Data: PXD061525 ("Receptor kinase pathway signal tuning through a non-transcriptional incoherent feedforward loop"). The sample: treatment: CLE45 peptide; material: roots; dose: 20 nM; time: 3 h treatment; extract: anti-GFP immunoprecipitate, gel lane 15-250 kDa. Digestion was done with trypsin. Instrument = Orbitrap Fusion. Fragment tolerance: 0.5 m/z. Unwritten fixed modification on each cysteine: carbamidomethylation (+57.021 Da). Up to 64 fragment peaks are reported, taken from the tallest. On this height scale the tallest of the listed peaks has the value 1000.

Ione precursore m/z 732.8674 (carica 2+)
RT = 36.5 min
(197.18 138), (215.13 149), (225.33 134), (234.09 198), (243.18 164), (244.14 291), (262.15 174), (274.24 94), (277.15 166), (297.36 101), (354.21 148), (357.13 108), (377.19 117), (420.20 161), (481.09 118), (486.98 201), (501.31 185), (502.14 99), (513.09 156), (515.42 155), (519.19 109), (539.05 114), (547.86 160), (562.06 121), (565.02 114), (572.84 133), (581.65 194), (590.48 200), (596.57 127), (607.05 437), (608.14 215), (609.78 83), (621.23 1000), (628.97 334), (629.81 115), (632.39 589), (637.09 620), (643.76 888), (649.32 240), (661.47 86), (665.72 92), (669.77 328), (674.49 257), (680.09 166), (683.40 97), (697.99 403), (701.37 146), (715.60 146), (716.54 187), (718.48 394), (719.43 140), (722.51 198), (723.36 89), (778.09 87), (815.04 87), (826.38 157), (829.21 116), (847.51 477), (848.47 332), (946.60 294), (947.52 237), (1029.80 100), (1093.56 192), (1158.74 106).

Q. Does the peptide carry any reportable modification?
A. Yes, specifically oxidation on M4.

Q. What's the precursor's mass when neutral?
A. M = (m/z − 1.00728) × 2 = 1463.720 Da.

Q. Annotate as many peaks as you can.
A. 234.09 = y_2, 420.20 = y_4, 661.47 = y_6, 718.48 = y_7, 847.51 = y_8, 946.60 = y_9, 1093.56 = y_10, 243.18 = b_2, 519.19 = b_4, 354.21 = b_3-H2O, 501.31 = b_4-H2O, 215.13 = a_2, 719.43 = y_7 13C, 848.47 = y_8 13C

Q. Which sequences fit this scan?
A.
#1 ELEM[Oxidation]VEGIQSVSK [very strong, 99%]

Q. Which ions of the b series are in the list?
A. b2 and b4.

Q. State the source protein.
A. F13K23.5 protein (F13K23.5, Q9LPW9), residues 702 to 714; it is shared, with other genes numbering 4.